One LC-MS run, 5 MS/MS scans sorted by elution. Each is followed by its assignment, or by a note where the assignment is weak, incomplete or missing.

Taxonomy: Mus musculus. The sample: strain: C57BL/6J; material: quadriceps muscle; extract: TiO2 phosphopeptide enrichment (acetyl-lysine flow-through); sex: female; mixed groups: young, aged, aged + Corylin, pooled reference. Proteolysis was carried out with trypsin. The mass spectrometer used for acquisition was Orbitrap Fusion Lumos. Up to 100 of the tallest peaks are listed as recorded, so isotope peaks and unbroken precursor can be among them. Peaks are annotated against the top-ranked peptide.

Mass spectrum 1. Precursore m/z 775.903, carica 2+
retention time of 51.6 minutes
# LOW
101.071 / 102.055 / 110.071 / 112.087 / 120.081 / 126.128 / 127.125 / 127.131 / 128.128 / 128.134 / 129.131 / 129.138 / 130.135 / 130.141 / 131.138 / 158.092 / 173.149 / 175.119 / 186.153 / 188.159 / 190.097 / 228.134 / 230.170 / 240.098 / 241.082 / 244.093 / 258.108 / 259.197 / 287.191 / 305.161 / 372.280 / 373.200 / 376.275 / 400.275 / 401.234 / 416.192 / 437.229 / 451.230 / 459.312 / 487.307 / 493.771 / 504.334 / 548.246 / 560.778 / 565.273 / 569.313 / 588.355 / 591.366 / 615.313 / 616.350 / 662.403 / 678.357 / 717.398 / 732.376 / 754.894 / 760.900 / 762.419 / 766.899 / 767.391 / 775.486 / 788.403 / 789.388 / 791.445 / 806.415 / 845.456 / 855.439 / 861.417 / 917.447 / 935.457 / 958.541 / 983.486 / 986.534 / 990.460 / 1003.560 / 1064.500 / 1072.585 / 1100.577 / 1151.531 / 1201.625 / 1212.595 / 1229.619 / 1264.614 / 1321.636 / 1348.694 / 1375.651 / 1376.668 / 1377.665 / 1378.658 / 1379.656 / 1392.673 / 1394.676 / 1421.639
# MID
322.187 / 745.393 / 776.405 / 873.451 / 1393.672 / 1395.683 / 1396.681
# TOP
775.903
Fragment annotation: 101.071 immonium Q, 102.055 immonium E, 112.087 immonium R-NH3, 120.081 immonium F, 126.128 reporter, 127.125 reporter, 127.131 reporter, 128.128 reporter, 128.134 reporter, 129.131 reporter, 129.138 reporter, 130.135 reporter, 130.141 reporter, 131.138 reporter, 158.092 y1-NH3, 175.119 y1, 228.134 internal LN, 230.170 cleaved tag, 240.098 internal EQ-H2O, 244.093 internal NE, 258.108 internal EQ, 259.197 a1, 287.191 b1, 305.161 y2-NH3, 322.187 y2, 372.280 a2, 400.275 b2, 451.230 y3, 459.312 a3, 487.307 b3, 548.246 y4-NH3, 565.273 y4, 588.355 a4, 616.350 b4, 678.357 y5, 717.398 a5, 745.393 b5, 766.899 prec-H2O++, 767.391 prec-NH3++, 775.903 prec++, 776.405 prec++ 13C, 788.403 y6-H2O, 789.388 y6-NH3, 806.415 y6, 845.456 a6, 855.439 b6-H2O, 873.451 b6, 917.447 y7-H2O, 935.457 y7, 958.541 a7, 986.534 b7, 1064.500 y8, 1072.585 a8, 1100.577 b8, 1151.531 y9, 1201.625 a9, 1212.595 b9-NH3, 1229.619 b9, 1264.614 y10
Putative peptide: (tmt)-GLSQ(deam)EQLNEFR (very high, 99%)
Calculated monoisotopic mass: 1549.7939 Da
Intensity explained: 81%
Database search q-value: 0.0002

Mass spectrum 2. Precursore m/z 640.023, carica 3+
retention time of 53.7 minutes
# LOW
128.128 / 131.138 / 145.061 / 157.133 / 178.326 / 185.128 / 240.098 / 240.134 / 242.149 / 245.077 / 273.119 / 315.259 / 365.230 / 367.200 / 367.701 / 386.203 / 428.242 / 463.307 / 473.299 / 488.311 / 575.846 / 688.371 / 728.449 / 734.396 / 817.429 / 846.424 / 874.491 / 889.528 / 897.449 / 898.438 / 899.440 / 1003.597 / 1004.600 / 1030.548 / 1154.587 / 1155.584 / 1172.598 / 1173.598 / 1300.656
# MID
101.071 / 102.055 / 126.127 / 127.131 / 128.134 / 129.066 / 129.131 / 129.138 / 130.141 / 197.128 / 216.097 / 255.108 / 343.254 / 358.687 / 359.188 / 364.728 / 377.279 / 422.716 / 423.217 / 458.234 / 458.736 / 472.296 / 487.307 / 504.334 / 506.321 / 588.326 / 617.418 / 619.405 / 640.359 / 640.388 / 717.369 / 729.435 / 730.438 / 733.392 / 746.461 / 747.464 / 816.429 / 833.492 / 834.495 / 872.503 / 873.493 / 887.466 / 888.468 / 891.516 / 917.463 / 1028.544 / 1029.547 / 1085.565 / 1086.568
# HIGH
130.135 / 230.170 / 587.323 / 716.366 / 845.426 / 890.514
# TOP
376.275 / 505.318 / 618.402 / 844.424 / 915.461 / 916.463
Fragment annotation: 101.071 immonium Q, 102.055 immonium E, 126.127 reporter, 127.131 reporter, 128.128 reporter, 128.134 reporter, 129.131 reporter, 129.138 reporter, 130.135 reporter, 130.141 reporter, 131.138 reporter, 145.061 internal GS, 157.133 internal AL-CO, 185.128 internal AL, 216.097 internal SQ, 230.170 cleaved tag, 242.149 internal QL, 245.077 internal ED, 255.108 internal GSQ-H2O, 273.119 internal GSQ, 315.259 a1, 343.254 b1, 376.275 y1, 377.279 y1 13C, 386.203 internal LGSQ, 472.296 b2, 473.299 b2 13C, 487.307 y2-H2O, 488.311 y2-H2O 13C, 505.318 y2, 506.321 y2 13C, 587.323 b3, 588.326 b3 13C, 618.402 y3, 619.405 y3 13C, 688.371 a4, 716.366 b4, 717.369 b4 13C, 728.449 y4-H2O, 729.435 y4-NH3, 730.438 y4-NH3 13C, 746.461 y4, 747.464 y4 13C, 816.429 a5, 817.429 a5 13C, 833.492 y5, 834.495 y5 13C, 844.424 b5, 845.426 b5 13C, 846.424 b5 13C2, 872.503 y6-H2O, 873.493 y6-NH3, 874.491 y6-NH3 13C, 887.466 a6, 888.468 a6 13C, 890.514 y6, 891.516 y6 13C, 897.449 b6-H2O, 898.438 b6-NH3, 899.440 b6-NH3 13C, 915.461 b6, 916.463 b6 13C, 917.463 b6 13C2, 1003.597 y7, 1004.600 y7 13C, 1028.544 b7, 1029.547 b7 13C, 1030.548 b7 13C2, 1085.565 b8, 1086.568 b8 13C, 1154.587 b9-H2O, 1155.584 b9-H2O 13C, 1172.598 b9, 1173.598 b9 13C, 1300.656 b10
Putative peptide: (tmt)-IEDEQALGSQLQ(deam)K(tmt) (high, 95%)
Calculated monoisotopic mass: 1917.0461 Da
Intensity explained: 86%

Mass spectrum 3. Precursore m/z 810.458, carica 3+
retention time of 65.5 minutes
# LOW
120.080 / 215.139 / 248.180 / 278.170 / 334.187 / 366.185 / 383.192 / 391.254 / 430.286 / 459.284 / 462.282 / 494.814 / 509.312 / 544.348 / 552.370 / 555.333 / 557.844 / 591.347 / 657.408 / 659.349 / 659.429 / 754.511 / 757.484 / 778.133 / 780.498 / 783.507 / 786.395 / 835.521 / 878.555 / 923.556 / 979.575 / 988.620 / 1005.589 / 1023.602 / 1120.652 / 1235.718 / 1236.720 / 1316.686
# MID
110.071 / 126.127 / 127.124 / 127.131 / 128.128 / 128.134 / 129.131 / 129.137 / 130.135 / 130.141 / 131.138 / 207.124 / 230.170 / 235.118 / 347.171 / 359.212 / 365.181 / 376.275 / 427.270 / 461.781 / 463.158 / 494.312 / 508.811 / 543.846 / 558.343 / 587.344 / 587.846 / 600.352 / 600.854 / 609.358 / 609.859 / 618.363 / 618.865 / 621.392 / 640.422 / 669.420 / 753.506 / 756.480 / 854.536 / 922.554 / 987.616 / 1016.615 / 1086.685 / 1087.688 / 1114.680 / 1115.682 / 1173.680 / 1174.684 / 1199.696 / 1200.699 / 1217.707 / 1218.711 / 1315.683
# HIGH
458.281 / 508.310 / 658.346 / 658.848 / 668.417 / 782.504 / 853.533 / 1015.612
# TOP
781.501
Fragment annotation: 110.071 immonium H, 126.127 reporter, 127.124 reporter, 127.131 reporter, 128.128 reporter, 128.134 reporter, 129.131 reporter, 129.137 reporter, 130.135 reporter, 130.141 reporter, 131.138 reporter, 207.124 internal PH-CO, 215.139 y2, 230.170 cleaved tag, 235.118 internal PH, 334.187 internal PHV, 359.212 b1, 427.270 y6++, 430.286 a2, 458.281 b2, 459.284 b2 13C, 461.781 y7-H3PO4++, 462.282 y7-H3PO4++ 13C, 463.158 internal PPTS(ph), 508.310 b7++, 508.811 b7++ 13C, 509.312 b7++ 13C2, 552.370 internal PPK(tmt), 555.333 b3, 557.844 b8++, 558.343 internal PLLPH, 609.358 y10-H3PO4++, 609.859 y10-H3PO4++ 13C, 640.422 a4, 657.408 internal PLLPHV, 658.346 y10++, 658.848 y10++ 13C, 659.349 y10++ 13C2, 659.429 y4, 668.417 b4, 669.420 b4 13C, 753.506 a5, 754.511 a5 13C, 756.480 y5, 757.484 y5 13C, 781.501 b5, 782.504 b5 13C, 783.507 b5 13C2, 835.521 y6-H2O, 853.533 y6, 854.536 y6 13C, 878.555 b6, 922.554 y7-H3PO4, 923.556 y7-H3PO4 13C, 987.616 a7, 988.620 a7 13C, 1015.612 b7, 1016.615 b7 13C, 1023.602 y8-H3PO4, 1086.685 a8, 1087.688 a8 13C, 1114.680 b8, 1115.682 b8 13C, 1120.652 y9-H3PO4, 1217.707 y10-H3PO4, 1218.711 y10-H3PO4 13C, 1315.683 y10, 1316.686 y10 13C
Putative peptide: (tmt)-EVPLLPHVPPTS(ph)PPK(tmt)SPV (very high, 98%)
Calculated monoisotopic mass: 2428.3537 Da
Intensity explained: 81%
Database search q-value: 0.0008

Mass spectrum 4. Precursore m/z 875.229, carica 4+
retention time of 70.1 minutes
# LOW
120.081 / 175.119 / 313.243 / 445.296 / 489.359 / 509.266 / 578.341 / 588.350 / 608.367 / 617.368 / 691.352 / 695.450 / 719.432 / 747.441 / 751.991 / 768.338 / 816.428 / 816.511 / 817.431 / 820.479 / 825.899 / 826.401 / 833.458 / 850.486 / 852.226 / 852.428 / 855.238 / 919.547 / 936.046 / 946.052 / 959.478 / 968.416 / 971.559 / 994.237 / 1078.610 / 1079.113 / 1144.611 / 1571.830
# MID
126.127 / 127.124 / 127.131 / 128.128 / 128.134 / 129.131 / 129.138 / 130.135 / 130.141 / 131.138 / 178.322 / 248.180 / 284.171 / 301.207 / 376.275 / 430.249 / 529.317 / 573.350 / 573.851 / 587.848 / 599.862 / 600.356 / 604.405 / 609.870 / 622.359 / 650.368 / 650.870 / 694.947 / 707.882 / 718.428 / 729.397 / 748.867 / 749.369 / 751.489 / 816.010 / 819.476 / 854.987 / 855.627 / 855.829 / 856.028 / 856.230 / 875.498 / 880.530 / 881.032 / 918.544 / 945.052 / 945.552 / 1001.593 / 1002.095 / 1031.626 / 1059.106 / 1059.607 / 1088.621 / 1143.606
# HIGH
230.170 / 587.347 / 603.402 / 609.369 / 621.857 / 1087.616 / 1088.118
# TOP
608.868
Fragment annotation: 126.127 reporter, 127.124 reporter, 127.131 reporter, 128.128 reporter, 128.134 reporter, 129.131 reporter, 129.138 reporter, 130.135 reporter, 130.141 reporter, 131.138 reporter, 230.170 cleaved tag, 301.207 b1, 376.275 y1, 430.249 b2, 445.296 internal SK(tmt), 489.359 y2, 529.317 b3, 578.341 b7-H2O++, 587.347 b7++, 587.848 b7++ 13C, 588.350 b7++ 13C2, 600.356 b4, 603.402 y3, 604.405 y3 13C, 694.947 y8++, 695.450 y8++ 13C, 718.428 y4, 719.432 y4 13C, 729.397 b5, 751.489 y9++, 751.991 y9++ 13C, 816.010 y10++, 816.428 b6, 816.511 y10++ 13C, 817.431 b6 13C, 819.476 y5, 820.479 y5 13C, 880.530 y11++, 881.032 y11++ 13C, 918.544 y6, 919.547 y6 13C, 936.046 y12-H2O++, 945.052 y12++, 945.552 y12++ 13C, 946.052 y12++ 13C2, 1001.593 y13++, 1002.095 y13++ 13C, 1031.626 y7, 1059.106 y14++, 1059.607 y14++ 13C, 1078.610 y15-H2O++, 1079.113 y15-H2O++ 13C, 1087.616 y15++, 1088.118 y15++ 13C, 1088.621 y15++ 13C2
Putative peptide: (tmt)-AEVAESK(tmt)C(mmts)GDLEEELK(tmt)IVTN(deam)NLK(tmt) selected as M+2 (high, 90%)
Calculated monoisotopic mass: 3494.9023 Da
Intensity explained: 60%

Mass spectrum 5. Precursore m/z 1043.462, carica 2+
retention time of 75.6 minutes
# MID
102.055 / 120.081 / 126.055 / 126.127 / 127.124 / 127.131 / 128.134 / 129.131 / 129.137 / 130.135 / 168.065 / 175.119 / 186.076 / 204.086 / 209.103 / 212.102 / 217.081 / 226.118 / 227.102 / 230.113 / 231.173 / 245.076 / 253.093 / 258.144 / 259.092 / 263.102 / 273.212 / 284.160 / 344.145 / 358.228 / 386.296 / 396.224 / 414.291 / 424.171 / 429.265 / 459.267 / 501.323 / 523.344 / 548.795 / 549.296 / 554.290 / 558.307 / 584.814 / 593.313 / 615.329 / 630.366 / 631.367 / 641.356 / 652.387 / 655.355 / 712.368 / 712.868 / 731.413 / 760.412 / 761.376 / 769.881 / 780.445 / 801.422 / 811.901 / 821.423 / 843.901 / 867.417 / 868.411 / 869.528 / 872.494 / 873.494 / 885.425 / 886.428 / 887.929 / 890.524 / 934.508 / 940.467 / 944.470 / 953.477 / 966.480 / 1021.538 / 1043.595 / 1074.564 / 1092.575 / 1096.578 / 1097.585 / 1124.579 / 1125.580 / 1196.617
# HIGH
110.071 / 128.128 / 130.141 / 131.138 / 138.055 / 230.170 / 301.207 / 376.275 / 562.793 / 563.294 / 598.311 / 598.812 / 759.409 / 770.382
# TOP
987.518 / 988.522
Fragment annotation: 102.055 immonium E, 110.071 immonium H, 126.127 reporter, 127.124 reporter, 127.131 reporter, 128.128 reporter, 128.134 reporter, 129.131 reporter, 129.137 reporter, 130.135 reporter, 130.141 reporter, 131.138 reporter, 230.170 cleaved tag, 231.173 cleaved tag 13C, 273.212 a1, 301.207 b1, 386.296 a2, 414.291 b2, 501.323 b3, 562.793 b8++, 563.294 b8++ 13C, 598.311 b9++, 598.812 b9++ 13C, 630.366 b4, 631.367 b4 13C, 731.413 a5, 759.409 b5, 760.412 b5 13C, 872.494 b6, 873.494 b6 13C, 885.425 b14++, 987.518 b7, 988.522 b7 13C, 1096.578 a8, 1124.579 b8, 1125.580 b8 13C
Putative peptide: (tmt)-AISEELDHALNDMTS(ph)M (moderate, 75%); alternatively (tmt)-AISEELDHALNDMT(ph)SM (very low, 20%)